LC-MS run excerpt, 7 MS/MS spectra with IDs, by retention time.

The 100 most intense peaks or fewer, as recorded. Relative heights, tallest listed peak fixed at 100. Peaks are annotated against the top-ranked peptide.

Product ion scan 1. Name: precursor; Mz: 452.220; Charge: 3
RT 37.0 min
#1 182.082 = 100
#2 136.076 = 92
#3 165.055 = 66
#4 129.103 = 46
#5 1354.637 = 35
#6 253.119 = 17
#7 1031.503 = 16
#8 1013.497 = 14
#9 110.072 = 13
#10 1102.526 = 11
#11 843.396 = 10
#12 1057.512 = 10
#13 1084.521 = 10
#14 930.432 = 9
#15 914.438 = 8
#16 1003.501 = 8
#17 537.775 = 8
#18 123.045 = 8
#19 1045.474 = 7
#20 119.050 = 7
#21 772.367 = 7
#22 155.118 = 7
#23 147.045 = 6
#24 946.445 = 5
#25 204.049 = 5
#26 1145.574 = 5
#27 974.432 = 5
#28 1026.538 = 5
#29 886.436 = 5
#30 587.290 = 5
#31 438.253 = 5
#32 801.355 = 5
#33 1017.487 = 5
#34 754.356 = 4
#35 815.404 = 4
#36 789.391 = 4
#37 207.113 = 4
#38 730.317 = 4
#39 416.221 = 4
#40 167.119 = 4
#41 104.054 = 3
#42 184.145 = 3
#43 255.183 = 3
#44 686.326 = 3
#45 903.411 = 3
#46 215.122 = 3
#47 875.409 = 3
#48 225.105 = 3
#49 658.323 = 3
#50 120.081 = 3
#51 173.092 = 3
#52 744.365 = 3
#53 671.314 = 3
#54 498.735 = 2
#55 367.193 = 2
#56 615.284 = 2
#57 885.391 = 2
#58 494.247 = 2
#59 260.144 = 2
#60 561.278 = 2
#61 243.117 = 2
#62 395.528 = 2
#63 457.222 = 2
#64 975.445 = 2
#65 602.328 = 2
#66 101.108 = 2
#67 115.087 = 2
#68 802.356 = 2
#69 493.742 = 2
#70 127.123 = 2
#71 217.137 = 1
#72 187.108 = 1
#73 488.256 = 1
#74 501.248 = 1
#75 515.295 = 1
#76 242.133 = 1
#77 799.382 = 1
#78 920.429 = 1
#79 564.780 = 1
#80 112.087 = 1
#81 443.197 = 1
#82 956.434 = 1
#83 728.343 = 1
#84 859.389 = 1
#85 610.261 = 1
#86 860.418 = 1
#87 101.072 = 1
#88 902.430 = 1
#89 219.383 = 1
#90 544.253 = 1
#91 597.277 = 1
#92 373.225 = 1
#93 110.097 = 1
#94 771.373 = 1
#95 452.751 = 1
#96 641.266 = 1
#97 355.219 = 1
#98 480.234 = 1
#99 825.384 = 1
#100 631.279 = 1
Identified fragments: 182.082 [y1 +Y], 253.119 [y2 +A], 260.144 [b2 +KM], 373.225 [b3 +L], 488.256 [b4 +D], 1031.503 [b9], 1102.526 [b10 +A], 587.290 [b11(2+) +A], 242.133 [b2-H2O], 243.117 [b2-NH3], 355.219 [b3-H2O], 799.382 [b7-NH3], 1013.497 [b9-H2O], 1084.521 [b10-H2O], 101.108 [a1], 1003.501 [a9], 173.092 [internal TA], 104.054 [Imm-M], 112.087 [Imm-R-NH3], 136.076 [Imm-Y]
What it could be:
1) KMLDDRGNTAAY | 0.99

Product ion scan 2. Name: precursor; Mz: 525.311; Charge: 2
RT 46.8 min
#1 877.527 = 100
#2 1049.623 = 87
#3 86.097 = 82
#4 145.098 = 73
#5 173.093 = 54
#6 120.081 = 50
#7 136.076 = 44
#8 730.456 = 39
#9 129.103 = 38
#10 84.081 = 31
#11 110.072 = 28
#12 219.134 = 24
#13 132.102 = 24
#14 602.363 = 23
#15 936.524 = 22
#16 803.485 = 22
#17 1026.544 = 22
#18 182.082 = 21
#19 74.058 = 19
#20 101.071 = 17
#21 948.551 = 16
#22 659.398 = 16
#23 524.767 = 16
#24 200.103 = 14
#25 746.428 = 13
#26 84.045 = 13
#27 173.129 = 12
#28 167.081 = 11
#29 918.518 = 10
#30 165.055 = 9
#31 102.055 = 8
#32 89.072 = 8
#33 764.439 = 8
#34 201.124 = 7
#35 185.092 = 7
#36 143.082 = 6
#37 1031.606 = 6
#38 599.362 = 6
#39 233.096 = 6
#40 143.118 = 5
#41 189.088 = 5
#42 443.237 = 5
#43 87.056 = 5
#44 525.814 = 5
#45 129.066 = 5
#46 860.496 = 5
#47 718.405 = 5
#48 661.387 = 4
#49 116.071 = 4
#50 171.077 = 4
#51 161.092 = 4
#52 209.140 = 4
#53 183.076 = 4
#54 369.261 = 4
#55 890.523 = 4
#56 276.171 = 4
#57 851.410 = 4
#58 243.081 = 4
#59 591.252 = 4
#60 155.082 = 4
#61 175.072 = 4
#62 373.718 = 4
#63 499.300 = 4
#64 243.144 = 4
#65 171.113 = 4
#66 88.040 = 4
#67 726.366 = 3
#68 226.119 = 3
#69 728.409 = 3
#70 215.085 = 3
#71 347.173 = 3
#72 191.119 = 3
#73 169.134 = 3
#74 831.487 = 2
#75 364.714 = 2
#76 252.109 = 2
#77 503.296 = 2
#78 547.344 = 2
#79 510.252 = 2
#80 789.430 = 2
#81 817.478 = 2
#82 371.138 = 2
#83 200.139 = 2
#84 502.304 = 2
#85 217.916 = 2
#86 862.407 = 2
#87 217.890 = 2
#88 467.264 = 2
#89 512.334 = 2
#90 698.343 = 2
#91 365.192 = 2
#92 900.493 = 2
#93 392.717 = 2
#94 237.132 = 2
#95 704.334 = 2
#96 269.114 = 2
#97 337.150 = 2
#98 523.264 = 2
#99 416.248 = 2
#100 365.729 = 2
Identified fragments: 132.102 [y1 +L], 219.134 [y2 +S], 602.363 [y5 +RNL], 730.456 [y6 +K], 365.729 [y6(2+)], 877.527 [y7 +F], 173.093 [b2 +TA], 718.405 [b6], 831.487 [b7 +L], 416.248 [b7(2+)], 918.518 [b8 +S], 201.124 [y2-H2O], 860.496 [y7-NH3], 155.082 [b2-H2O], 145.098 [a2], 803.485 [a7], 890.523 [a8], 276.171 [internal FK], 512.334 [internal KRNL], 84.081 [Imm-K-NH3], 86.097 [Imm-L/I], 87.056 [Imm-N], 120.081 [Imm-F]
What it could be:
1) TAFKRNLSL | 0.99

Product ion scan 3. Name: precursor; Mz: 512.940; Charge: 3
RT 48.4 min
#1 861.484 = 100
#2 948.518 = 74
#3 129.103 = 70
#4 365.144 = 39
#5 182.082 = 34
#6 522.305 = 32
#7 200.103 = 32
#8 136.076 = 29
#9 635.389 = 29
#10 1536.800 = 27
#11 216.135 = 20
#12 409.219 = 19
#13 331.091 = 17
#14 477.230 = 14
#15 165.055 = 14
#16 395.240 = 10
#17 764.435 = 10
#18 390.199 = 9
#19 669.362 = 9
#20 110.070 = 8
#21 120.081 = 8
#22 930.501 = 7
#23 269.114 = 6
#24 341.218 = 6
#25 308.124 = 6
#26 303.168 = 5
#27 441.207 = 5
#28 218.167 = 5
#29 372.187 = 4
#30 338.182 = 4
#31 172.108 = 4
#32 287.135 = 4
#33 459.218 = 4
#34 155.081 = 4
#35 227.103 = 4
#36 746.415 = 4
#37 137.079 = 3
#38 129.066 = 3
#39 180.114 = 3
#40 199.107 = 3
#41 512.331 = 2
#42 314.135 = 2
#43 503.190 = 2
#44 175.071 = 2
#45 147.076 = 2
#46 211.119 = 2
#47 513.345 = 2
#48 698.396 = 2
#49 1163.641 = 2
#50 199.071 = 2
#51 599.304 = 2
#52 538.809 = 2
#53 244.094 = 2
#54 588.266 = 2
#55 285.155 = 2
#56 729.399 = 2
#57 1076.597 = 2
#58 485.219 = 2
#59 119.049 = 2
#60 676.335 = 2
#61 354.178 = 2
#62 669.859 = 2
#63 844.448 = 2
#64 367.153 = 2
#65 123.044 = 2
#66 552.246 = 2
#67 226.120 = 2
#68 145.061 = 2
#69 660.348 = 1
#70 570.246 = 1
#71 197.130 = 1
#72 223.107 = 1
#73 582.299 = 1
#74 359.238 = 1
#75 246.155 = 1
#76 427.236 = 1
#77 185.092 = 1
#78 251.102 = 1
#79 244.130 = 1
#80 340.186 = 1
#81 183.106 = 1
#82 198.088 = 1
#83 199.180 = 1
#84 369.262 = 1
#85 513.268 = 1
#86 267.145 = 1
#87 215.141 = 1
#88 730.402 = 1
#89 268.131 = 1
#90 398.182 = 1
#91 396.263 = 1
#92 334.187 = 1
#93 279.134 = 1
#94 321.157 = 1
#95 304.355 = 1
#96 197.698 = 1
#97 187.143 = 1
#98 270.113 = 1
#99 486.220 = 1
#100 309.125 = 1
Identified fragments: 182.082 [y1 +Y], 338.182 [y2 +R], 409.219 [y3 +A], 522.305 [y4 +L], 635.389 [y5 +L], 764.435 [y6 +E], 861.484 [y7 +P], 948.518 [y8 +S], 1076.597 [y9 +K], 538.809 [y9(2+)], 1163.641 [y10 +S], 669.362 [y12(2+) +SS], 200.103 [b2 +AQ], 287.135 [b3 +S], 676.335 [b7], 321.157 [y2-NH3], 746.415 [y6-H2O], 844.448 [y7-NH3], 930.501 [y8-H2O], 660.348 [y12-H2O(2+)], 270.113 [b3-NH3], 172.108 [a2], 1536.800 [parent], 147.076 [internal SS-CO], 175.071 [internal SS], 185.092 [internal SP], 199.107 [internal PE-CO], 216.135 [internal SK], 227.103 [internal PE], 285.155 [internal SSK-H2O], 303.168 [internal SSK], 314.135 [internal SPE], 340.186 [internal PEL], 390.199 [internal SSSK], 136.076 [Imm-Y], 137.079 [Imm-Y+i], 669.859 [y12(2+)+i]
What it could be:
1) AQSSSKSPELLARY | 0.99

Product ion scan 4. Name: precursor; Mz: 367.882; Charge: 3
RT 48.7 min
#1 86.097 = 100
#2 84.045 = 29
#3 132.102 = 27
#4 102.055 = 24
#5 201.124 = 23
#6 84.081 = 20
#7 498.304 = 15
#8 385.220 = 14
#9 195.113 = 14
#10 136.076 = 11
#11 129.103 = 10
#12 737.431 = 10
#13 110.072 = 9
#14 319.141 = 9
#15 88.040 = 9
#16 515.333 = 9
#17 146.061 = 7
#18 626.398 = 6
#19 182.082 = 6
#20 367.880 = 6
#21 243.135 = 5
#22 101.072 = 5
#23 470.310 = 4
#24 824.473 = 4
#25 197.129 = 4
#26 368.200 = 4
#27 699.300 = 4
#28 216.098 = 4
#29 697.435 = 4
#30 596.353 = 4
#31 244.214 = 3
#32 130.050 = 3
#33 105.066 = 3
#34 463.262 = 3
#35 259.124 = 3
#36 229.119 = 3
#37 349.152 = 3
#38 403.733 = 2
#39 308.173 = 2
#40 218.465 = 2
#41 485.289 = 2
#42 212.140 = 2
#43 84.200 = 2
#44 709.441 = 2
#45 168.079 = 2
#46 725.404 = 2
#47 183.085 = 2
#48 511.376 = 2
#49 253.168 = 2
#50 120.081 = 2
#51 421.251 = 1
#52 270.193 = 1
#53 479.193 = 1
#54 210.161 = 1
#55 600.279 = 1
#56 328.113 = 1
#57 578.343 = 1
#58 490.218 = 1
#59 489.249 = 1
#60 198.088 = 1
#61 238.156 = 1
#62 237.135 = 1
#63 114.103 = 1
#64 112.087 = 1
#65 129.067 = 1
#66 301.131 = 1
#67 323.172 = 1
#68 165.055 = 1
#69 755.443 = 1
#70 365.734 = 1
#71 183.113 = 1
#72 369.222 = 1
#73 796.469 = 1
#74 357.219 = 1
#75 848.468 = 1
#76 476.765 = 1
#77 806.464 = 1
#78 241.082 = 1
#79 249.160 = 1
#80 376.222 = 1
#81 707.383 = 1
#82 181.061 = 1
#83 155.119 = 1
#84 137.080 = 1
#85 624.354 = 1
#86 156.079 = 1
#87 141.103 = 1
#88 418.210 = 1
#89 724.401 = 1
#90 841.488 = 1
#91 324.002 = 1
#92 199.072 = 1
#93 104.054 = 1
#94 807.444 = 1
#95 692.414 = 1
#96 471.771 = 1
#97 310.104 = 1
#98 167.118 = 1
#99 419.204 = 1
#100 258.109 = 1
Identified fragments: 132.102 [y1 +L], 229.119 [b2 +DL], 385.220 [b3 +R], 498.304 [b4 +I], 626.398 [b5 +K], 357.219 [b6(2+) +S], 841.488 [b7 +Q], 421.251 [b7(2+)], 243.135 [y2-H2O], 485.289 [y8-NH3(2+)], 824.473 [b7-NH3], 476.765 [b8-H2O(2+)], 88.040 [a1], 201.124 [a2], 470.310 [a4], 367.880 [parent(3+)], 198.088 [internal SQ-H2O], 216.098 [internal SQ], 258.109 [internal QE], 270.193 [internal LR], 511.376 [internal LRIK], 84.045 [Imm-E-H2O], 84.081 [Imm-K-NH3], 86.097 [Imm-L/I], 101.072 [Imm-Q], 102.055 [Imm-E], 112.087 [Imm-R-NH3]
What it could be:
1) DLRIKSQEL | 0.99

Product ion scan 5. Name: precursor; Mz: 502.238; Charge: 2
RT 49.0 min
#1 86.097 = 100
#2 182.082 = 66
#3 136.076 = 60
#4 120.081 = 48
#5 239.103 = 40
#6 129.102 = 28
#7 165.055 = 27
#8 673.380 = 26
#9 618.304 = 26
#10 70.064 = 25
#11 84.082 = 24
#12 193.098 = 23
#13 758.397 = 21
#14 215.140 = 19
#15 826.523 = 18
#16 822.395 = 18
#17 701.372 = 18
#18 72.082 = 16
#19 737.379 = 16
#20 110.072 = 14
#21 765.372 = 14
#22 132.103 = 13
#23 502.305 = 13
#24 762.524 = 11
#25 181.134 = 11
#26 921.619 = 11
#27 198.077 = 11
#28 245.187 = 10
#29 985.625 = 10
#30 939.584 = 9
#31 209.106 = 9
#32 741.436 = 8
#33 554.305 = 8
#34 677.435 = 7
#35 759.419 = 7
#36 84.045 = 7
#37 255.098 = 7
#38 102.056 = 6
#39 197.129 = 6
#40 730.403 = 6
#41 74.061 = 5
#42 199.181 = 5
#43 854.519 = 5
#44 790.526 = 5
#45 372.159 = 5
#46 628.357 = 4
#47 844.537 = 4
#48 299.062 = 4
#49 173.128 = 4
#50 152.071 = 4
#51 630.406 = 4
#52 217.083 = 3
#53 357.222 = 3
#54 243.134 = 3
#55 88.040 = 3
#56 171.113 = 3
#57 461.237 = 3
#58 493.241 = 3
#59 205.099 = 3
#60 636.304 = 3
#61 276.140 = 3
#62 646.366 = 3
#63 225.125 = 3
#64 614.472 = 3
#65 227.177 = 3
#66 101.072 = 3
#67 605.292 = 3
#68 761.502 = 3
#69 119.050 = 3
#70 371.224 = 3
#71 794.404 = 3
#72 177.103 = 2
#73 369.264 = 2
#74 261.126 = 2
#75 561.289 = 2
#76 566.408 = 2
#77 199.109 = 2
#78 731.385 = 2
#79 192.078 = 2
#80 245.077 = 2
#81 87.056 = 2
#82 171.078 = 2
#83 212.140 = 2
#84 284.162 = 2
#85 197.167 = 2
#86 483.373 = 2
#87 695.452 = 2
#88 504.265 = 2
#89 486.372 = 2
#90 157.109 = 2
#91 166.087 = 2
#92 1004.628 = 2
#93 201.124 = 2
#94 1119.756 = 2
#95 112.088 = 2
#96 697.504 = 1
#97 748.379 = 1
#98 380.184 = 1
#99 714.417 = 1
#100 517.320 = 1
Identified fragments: 182.082 [y1 +Y], 239.103 [y2 +G], 504.265 [b4], 618.304 [b6 +GG], 765.372 [b7 +F], 822.395 [b8 +G], 554.305 [b6-CH4SO], 701.372 [b7-CH4SO], 758.397 [b8-CH4SO], 737.379 [a7], 794.404 [a8], 86.097 [Imm-L/I], 112.088 [Imm-R-NH3], 120.081 [Imm-F], 136.076 [Imm-Y]
What it could be:
1) RM[Oxidation]LSGGFGY | 0.99

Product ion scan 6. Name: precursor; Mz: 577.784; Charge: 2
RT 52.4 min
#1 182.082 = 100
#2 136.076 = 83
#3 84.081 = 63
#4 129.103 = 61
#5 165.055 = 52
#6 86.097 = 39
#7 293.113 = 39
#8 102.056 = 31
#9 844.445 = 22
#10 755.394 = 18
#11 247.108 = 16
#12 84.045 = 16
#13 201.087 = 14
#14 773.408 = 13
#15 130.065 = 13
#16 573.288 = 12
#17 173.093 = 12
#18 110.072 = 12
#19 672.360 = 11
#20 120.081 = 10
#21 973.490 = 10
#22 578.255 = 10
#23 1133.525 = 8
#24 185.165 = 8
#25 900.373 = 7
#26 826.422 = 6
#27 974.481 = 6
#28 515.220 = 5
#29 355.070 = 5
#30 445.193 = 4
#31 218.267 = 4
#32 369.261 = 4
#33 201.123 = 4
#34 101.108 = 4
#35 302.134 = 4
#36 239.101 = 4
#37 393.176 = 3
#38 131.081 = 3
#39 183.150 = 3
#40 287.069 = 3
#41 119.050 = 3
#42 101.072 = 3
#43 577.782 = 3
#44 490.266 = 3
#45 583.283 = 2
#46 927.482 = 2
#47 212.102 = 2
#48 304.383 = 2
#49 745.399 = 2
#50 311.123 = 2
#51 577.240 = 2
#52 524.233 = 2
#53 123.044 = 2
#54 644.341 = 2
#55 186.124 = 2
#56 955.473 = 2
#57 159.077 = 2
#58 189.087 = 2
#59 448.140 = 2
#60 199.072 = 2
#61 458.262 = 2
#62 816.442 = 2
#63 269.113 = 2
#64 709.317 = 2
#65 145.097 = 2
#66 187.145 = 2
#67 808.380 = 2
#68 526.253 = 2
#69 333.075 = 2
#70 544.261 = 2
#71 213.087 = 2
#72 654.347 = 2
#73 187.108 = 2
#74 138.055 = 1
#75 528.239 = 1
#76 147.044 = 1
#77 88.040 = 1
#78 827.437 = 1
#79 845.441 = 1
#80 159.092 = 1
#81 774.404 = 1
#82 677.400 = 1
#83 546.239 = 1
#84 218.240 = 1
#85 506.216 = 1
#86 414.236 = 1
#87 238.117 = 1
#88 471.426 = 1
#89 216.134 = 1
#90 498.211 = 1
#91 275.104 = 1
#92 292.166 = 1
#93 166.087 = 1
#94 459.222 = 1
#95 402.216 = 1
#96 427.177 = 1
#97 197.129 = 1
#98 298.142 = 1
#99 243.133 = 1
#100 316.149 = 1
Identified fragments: 182.082 [y1 +Y], 311.123 [y2 +E], 216.134 [b2 +KS], 458.262 [b4 +LE], 573.288 [b5 +D], 672.360 [b6 +V], 773.408 [b7 +T], 844.445 [b8 +A], 973.490 [b9 +E], 293.113 [y2-H2O], 654.347 [b6-H2O], 755.394 [b7-H2O], 826.422 [b8-H2O], 955.473 [b9-H2O], 101.108 [a1], 816.442 [a8], 577.782 [parent(2+)], 145.097 [internal TA-CO], 173.093 [internal TA], 201.087 [internal AE], 201.123 [internal SL], 243.133 [internal LE], 298.142 [internal DVT-H2O], 302.134 [internal TAE], 316.149 [internal DVT], 445.193 [internal SLED], 84.045 [Imm-E-H2O], 84.081 [Imm-K-NH3], 86.097 [Imm-L/I], 88.040 [Imm-D], 102.056 [Imm-E], 136.076 [Imm-Y], 774.404 [b7+i], 845.441 [b8+i]
What it could be:
1) KSLEDVTAEY | 0.99

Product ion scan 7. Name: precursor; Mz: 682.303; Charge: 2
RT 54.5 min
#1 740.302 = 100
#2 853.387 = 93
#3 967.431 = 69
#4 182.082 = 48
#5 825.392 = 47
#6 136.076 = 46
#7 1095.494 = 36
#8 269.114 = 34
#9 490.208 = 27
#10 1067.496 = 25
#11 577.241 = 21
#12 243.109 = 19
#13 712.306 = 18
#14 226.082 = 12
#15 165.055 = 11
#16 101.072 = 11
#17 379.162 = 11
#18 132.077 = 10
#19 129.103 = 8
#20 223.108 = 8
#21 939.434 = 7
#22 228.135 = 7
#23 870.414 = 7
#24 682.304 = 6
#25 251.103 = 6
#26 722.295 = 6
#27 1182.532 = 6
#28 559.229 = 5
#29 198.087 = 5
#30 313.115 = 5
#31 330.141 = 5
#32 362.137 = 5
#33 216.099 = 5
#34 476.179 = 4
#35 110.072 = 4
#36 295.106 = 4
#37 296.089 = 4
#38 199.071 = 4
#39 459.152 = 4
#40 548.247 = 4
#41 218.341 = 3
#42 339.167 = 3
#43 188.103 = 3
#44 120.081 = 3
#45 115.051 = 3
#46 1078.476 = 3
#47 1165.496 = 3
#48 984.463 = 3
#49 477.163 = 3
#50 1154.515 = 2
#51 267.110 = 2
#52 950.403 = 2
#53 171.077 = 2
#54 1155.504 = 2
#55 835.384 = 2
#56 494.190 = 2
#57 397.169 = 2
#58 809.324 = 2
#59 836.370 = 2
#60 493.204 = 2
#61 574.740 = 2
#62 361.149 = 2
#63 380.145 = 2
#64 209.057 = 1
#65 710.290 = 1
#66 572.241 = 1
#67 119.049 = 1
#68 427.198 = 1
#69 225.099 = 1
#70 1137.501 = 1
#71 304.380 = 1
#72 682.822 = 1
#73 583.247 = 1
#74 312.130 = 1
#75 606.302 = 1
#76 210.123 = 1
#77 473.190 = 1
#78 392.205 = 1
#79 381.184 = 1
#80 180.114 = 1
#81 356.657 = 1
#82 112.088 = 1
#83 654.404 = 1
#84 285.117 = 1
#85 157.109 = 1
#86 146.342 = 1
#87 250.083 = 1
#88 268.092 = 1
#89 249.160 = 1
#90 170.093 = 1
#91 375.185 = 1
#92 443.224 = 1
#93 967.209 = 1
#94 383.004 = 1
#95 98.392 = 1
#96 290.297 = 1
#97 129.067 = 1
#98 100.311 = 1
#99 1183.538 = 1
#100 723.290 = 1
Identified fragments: 182.082 [y1 +Y], 269.114 [y2 +S], 397.169 [y3 +Q], 375.185 [b3 +RSM], 490.208 [b4 +D], 577.241 [b5 +S], 740.302 [b6 +Y], 853.387 [b7 +L], 427.198 [b7(2+)], 967.431 [b8 +N], 1095.494 [b9 +Q], 548.247 [b9(2+)], 1182.532 [b10 +S], 251.103 [y2-H2O], 379.162 [y3-H2O], 380.145 [y3-NH3], 493.204 [y4-H2O], 494.190 [y4-NH3], 559.229 [b5-H2O], 722.295 [b6-H2O], 835.384 [b7-H2O], 950.403 [b8-NH3], 1165.496 [b10-NH3], 583.247 [b10-NH3(2+)], 712.306 [a6], 825.392 [a7], 939.434 [a8], 1067.496 [a9], 682.304 [parent(2+)], 188.103 [internal QS-CO], 198.087 [internal QS-H2O], 216.099 [internal QS], 228.135 [internal LN], 243.109 [internal NQ], 312.130 [internal NQS-H2O], 330.141 [internal NQS], 443.224 [internal LNQS], 101.072 [Imm-Q], 112.088 [Imm-R-NH3], 136.076 [Imm-Y], 1183.538 [b10+i]
What it could be:
1) RSMDSYLNQSY | 0.99

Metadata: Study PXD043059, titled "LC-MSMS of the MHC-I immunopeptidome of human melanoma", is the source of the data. The material is from Homo sapiens. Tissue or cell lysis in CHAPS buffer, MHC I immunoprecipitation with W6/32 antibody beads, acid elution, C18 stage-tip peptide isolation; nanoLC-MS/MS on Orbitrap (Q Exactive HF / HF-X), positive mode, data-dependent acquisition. Conditions of this sample: extract: MHC class I immunoprecipitated peptides. Protease: none.